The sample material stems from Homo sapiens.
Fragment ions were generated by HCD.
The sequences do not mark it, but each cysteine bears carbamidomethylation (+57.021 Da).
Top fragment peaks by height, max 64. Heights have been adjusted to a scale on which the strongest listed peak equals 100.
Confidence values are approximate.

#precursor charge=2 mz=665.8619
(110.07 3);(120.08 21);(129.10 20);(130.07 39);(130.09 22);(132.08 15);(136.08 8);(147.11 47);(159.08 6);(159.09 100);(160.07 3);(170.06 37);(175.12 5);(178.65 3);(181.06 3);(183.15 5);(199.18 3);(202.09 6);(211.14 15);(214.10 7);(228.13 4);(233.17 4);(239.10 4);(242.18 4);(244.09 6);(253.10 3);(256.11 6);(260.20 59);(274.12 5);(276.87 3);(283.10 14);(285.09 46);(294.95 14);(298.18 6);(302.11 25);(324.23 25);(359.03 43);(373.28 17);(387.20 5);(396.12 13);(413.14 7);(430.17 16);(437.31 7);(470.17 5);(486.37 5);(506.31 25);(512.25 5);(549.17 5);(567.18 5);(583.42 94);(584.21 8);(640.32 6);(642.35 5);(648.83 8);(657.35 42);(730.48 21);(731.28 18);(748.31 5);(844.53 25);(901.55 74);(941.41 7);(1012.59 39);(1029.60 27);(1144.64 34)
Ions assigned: {"y1": 147.11, "y2": 260.20, "y3": 373.28, "y4": 486.37, "y5": 583.42, "y6": 730.48, "y7": 844.53, "y8": 901.55, "y9": 1029.60, "y10": 1144.64, "b2": 302.11, "b3": 430.17, "b6": 748.31, "y1-18": 129.10, "y1-17": 130.09, "y2-18": 242.18, "y9-17": 1012.59, "b3-17": 413.14, "b4-17": 470.17, "b5-17": 584.21, "b6-17": 731.28, "b8-17": 941.41, "a2": 274.12, "p-17^2": 657.35, "int PL-28": 183.15, "int PL": 211.14, "int DQ": 244.09, "int PLI": 324.23, "Imm-F": 120.08, "Imm-W": 159.09}
Match: WDQGNFPLIIK
Estimated probability: 99%
Modifications: none
Chemical formula: C64H95N15O16
Mass error: +0.8 ppm
Intensity explained: 68%
Bond coverage: 10 of 10
From protein: T-cell surface glycoprotein CD4 (CD4, P01730)
Protein positions: 87-97
Organism: Homo sapiens
Stretches of unproven order: none